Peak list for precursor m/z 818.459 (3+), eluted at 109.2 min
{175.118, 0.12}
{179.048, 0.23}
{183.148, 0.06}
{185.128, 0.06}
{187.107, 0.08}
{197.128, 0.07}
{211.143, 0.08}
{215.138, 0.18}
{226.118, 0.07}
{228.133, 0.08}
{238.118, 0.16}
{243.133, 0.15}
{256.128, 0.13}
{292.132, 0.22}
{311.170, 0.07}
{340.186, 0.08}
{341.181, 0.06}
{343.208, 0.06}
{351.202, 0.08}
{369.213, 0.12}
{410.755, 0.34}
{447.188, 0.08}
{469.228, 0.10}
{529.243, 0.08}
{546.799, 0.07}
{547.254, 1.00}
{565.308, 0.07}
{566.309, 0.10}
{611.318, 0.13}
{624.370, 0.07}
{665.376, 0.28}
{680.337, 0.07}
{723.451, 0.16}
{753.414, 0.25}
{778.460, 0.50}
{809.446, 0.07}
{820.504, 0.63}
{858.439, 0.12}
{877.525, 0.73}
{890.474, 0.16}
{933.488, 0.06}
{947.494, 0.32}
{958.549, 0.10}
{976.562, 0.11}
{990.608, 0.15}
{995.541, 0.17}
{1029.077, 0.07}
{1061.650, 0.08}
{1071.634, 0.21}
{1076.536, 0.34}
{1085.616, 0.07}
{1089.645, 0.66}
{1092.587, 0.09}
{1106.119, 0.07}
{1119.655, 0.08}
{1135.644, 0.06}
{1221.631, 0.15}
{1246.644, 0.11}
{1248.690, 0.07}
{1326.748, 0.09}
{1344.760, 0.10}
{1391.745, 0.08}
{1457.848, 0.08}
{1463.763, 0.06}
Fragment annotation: 175.118 y1 +R; 343.208 y3 +AP; 723.451 y7; 820.504 y8 +P; 410.755 y8^2; 877.525 y9 +G; 990.608 y10 +L; 1119.655 y11 +E; 1248.690 y12 +Q[Deamidated]; 1106.119 y21^2; 243.133 b2 +LE; 340.186 b3 +P; 753.414 b7; 995.541 b9 +LE; 1092.587 b10 +P; 546.799 b10^2; 1463.763 b13 +LQ[Deamidated]E; 1344.760 y13-NH3; 215.138 a2; 341.181 int(PDK); 469.228 int(EPLQ[Deamidated]); 624.370 int(PDKGLL)
Possible peptides:
#1 LEPDKGLLEPLQ[Deamidated]ELGPPALVAPR [99%]
Mods: deamidation on Q12
Elemental formula: C112H185N27O34
Calculated mass: 2452.3577 Da
Share of listed intensity explained: 36%
Bond coverage: 13 of 22
Organism: Homo sapiens
Precursor neutral mass: 2452.355 Da

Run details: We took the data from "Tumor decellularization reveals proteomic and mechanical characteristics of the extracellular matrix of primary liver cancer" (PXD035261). Biological source: Homo sapiens. Digestion enzyme: trypsin. Instrument = Orbitrap Fusion Lumos; fragmentation = HCD.